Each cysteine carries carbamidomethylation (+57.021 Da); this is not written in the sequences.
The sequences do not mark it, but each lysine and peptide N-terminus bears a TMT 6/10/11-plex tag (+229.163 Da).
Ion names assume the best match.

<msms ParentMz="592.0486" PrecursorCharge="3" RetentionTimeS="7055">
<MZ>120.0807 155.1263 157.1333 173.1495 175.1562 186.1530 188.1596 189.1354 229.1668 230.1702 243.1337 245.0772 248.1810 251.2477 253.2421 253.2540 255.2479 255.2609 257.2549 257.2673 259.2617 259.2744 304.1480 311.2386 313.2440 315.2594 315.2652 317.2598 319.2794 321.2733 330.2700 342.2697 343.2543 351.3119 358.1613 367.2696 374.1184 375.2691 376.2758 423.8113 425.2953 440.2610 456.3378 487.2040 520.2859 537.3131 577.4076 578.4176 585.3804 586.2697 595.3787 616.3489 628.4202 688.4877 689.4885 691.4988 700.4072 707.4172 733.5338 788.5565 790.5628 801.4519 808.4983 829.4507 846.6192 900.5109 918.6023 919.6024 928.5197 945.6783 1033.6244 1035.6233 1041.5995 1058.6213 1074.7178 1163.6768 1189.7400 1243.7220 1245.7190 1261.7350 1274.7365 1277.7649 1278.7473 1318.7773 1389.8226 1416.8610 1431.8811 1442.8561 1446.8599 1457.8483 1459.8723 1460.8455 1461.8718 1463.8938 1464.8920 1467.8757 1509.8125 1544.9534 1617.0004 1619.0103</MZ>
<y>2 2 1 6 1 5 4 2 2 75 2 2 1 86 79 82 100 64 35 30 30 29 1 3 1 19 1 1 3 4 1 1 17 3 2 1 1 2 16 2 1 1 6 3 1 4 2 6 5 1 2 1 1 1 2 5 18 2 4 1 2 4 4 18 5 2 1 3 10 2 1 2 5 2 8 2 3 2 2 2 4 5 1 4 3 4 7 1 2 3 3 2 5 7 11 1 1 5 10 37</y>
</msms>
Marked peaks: 376.2758 y1 +K, 733.5338 y2 +K, 367.2696 y2++, 846.6192 y3 +L, 423.8113 y3++, 945.6783 y4 +V, 1074.7178 y5 +E, 595.3787 y6++ +D, 1431.8811 y8 +LE, 343.2543 b1 +I, 456.3378 b2 +L, 585.3804 b3 +E, 700.4072 b4 +D, 829.4507 b5 +E, 928.5197 b6 +V, 1041.5995 b7 +L, 315.2594 a1, 801.4519 a5, 230.1702 intact tag
Match: ILEDEVLKK (0.99)
Modifications: only the fixed ones | Elemental formula: C73[13C]12H147N14[15N]3O22 | Monoisotopic mass: 1773.1220 Da | Mass error: +1.1 ppm | Intensity explained: 23% | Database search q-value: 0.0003 | Species: Mytilus galloprovincialis | Residues the ladder does not order: none

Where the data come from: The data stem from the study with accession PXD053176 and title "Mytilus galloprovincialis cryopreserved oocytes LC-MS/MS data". Taxonomy: Mytilus galloprovincialis. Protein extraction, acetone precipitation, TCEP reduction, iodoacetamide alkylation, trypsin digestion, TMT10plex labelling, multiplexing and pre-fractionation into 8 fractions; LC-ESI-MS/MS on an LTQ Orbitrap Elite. The sample: material: oocytes; multiplexed conditions: seawater control, DMSO 1.5 M, ethylene glycol 1.5 M, each cryoprotectant with flash freezing or monitored slow freezing; fraction: 4. Proteins were digested with trypsin. Data acquired on LTQ Orbitrap Elite.